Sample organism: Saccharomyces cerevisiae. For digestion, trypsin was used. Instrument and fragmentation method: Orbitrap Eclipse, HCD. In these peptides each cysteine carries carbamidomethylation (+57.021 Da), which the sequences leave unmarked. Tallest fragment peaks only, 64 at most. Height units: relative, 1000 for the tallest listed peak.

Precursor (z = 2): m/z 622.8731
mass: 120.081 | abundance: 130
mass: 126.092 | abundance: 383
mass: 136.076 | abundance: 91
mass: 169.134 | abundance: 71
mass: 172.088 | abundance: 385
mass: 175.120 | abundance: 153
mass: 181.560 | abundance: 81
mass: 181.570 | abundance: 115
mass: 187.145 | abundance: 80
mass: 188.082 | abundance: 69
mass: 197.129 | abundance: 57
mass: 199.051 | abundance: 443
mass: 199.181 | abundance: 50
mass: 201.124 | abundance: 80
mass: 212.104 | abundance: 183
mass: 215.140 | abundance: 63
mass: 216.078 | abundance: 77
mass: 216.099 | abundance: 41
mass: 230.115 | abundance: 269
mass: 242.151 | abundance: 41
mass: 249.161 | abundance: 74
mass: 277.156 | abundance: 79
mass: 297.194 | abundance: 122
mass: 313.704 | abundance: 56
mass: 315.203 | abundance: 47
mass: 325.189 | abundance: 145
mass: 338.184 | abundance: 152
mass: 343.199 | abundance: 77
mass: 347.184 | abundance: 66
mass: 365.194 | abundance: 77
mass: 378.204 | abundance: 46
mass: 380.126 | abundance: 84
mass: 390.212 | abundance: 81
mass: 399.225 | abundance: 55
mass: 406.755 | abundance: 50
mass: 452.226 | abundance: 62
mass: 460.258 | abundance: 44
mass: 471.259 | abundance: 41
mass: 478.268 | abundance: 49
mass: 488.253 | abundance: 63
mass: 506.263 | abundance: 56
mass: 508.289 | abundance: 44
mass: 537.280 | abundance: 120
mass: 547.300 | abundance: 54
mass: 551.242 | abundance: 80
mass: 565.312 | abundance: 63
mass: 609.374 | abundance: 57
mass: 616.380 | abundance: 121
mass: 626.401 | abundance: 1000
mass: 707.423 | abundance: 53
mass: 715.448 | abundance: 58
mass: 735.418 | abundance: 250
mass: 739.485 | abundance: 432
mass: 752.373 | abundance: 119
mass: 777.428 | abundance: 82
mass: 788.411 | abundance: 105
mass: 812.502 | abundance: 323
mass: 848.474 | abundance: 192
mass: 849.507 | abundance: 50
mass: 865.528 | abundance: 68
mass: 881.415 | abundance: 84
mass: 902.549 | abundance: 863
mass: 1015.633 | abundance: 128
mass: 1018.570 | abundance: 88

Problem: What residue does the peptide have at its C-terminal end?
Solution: Arginine, R.

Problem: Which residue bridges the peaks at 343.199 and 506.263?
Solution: Difference 163.064, in line with tyrosine (Y) (residue mass 163.063).

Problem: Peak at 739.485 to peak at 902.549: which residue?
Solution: The spacing of 163.064 matches tyrosine (Y), whose residue mass is 163.063.

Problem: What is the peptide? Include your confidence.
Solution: GATLYIPK[Acetyl]ALR
ID confidence: 99%
Not ruled out: none in contention

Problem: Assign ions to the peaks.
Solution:
  626.40 y5
  902.55 y7
  739.49 y6
  126.09 Imm-K(ac)-17
  230.12 b3
  212.10 b3-18
  175.12 y1
  325.19 b4-18
  1015.63 y8
  136.08 Imm-Y
  187.15 TL-28 internal
  277.16 LY internal
  343.20 b4
  249.16 LY-28 internal
  488.25 b5-18
  215.14 TL internal
  609.37 y5-17
  197.13 TL-18 internal
  313.70 y5^2
  506.26 b5
  478.27 a5
  315.20 a4
  378.20 TLY internal
  242.15 K[Acetyl]A internal

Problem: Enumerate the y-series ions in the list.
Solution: y1, y5, y6, y7 and y8.

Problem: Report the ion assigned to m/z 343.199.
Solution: mz=343.199; ion=b4; description=the first 4 residues (GATL), charge 1+